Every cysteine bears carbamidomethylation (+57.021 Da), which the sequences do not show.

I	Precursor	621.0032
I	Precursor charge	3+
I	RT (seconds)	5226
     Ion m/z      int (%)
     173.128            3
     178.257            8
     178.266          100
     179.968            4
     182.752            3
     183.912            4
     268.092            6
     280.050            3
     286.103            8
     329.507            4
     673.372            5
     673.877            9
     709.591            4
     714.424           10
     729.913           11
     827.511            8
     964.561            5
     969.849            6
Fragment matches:
y13^2: 729.913
y7: 714.424
b3-H2O: 286.103
y8: 827.511
y9: 964.561
y12^2: 673.372
Candidate peptides:
1. DSTVLSFFHILNGAALR [high]
Theoretical neutral mass: 1859.9894 Da
Error: -0.9 ppm
Source protein: Leucine-rich PPR motif-containing protein, mitochondrial (LRPPRC, A0A096N260)
Protein positions: 847-863
Observed mass: 1859.988 Da
Residues whose order the peaks leave open: D1-V4, S6-F8, L11-R17

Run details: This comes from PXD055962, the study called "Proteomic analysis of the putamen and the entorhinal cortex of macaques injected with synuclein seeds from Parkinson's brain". The sample: organism: Papio (baboon). enzyme=trypsin. Setup: Orbitrap Fusion Lumos, HCD.